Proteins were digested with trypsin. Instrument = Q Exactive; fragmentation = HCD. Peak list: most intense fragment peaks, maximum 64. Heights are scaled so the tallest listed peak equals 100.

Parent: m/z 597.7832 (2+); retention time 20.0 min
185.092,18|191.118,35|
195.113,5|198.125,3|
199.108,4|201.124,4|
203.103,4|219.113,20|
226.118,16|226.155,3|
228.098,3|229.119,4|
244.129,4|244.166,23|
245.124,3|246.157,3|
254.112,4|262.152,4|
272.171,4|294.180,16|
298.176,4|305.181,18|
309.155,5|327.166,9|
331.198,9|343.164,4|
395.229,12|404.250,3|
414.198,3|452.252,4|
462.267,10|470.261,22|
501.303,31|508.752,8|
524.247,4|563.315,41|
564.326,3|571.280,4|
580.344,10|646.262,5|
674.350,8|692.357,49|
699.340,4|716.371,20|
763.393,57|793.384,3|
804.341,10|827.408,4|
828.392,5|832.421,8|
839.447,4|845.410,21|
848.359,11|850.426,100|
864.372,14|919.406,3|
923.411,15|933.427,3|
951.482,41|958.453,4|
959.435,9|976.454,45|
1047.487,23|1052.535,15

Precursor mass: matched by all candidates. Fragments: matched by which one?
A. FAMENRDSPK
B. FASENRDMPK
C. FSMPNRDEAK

FAMENRDSPK, choice A. Per candidate, the matched b and y ions number 9 for A, 5 for B and 3 for C.

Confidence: secure, 99%
Annotation:
- y8, 976.454
- a2, 191.118
- y9, 1047.487
- y2, 244.166
- y7, 845.410
- b2, 219.113
- y6, 716.371
- b7, 864.372
- y3, 331.198
- y8-NH3, 959.435
- y7-NH3, 828.392
- y7-H2O, 827.408
- y9²⁺, 524.247
- y8-H2O, 958.453
- y6-NH3, 699.340
- y2-H2O, 226.155
- y7-H2O²⁺, 414.198
Probably mixed in: AATTSAETSLSR, 2+, precursor 597.80. Ions: b3 244.129, y2 262.152, y4 462.267, y5 563.315, y6 692.357, y7 763.393, y8 850.426